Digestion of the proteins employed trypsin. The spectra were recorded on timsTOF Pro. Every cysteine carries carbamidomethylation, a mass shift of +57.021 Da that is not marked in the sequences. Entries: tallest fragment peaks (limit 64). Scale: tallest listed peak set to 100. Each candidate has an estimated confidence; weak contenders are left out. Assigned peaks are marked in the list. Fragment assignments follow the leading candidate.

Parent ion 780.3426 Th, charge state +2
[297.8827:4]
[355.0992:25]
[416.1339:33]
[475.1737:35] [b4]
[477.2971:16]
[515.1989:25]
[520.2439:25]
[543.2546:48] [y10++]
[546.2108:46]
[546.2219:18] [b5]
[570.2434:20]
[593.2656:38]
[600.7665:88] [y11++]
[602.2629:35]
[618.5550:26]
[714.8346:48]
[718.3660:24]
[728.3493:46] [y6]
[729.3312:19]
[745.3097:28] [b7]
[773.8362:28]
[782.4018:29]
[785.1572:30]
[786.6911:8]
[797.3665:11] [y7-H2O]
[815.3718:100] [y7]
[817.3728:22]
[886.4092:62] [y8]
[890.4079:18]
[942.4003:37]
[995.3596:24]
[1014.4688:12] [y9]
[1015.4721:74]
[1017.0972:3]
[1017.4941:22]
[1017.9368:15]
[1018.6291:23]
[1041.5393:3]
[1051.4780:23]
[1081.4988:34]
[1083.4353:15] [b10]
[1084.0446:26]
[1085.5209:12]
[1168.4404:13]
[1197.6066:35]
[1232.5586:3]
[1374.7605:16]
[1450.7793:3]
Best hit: MVEDAQASHNCVAK
Match probability: 99%
Chemical formula: C62H102N20O23S2
Calculated monoisotopic mass: 1558.6868 Da
Share of listed intensity explained: 34%
Backbone bonds with an ion: 7 of 13
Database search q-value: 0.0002
Observed mass: 1558.671 Da